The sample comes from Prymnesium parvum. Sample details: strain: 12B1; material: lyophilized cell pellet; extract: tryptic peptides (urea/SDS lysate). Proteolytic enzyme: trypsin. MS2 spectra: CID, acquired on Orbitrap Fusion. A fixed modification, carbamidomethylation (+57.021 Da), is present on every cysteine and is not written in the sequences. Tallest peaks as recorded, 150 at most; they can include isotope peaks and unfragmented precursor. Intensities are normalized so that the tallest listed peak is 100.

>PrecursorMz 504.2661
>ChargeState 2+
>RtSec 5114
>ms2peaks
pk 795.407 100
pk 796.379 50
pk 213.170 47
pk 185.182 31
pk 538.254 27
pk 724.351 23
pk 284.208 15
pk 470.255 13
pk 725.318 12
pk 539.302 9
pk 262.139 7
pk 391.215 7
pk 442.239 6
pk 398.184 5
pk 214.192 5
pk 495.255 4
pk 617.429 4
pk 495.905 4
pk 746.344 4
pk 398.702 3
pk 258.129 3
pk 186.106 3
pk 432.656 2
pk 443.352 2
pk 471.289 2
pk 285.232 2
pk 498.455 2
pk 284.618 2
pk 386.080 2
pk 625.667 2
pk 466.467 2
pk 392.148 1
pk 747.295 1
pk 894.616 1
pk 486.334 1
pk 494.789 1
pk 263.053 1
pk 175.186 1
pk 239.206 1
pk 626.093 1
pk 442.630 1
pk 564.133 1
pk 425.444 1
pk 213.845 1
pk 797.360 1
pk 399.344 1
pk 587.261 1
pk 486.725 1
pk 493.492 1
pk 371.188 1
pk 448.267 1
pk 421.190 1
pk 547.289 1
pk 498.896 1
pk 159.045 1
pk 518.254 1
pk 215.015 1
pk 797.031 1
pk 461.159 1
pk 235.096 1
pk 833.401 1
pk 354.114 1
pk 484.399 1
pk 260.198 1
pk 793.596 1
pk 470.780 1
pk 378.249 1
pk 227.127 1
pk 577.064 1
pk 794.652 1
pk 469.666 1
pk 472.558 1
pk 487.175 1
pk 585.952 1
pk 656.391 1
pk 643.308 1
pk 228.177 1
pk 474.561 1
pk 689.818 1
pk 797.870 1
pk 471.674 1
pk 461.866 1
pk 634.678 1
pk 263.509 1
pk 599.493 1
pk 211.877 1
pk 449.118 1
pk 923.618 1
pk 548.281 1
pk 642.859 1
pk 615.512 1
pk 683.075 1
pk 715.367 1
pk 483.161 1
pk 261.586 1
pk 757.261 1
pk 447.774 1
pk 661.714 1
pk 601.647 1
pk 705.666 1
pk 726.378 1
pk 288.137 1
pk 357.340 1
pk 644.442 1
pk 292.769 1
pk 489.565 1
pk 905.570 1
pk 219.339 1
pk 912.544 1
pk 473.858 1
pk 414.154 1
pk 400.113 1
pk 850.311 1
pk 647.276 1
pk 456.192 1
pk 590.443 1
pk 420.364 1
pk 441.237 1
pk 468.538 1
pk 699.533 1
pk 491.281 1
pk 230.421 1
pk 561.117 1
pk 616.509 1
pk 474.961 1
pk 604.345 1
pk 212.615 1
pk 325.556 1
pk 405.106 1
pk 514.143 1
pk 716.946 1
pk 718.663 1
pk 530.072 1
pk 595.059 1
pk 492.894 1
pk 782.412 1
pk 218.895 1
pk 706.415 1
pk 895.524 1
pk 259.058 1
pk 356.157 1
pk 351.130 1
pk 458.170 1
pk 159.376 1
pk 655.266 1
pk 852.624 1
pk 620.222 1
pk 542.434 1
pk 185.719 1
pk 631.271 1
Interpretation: LVAWFESR, probability 90%
PTMs: none; Elemental formula: C48H70N12O12; Calculated mass: 1006.5236 Da; Share of listed intensity explained: 48%; Bonds covered: 4 of 7; Species: Prymnesium parvum
Ions assigned: b2 (213.170); internal AW (258.129); b3 (284.208); y6²⁺ (398.184); prec-H2O²⁺ (495.255); y4 (538.254); y5 (724.351); y6 (795.407); b7 (833.401)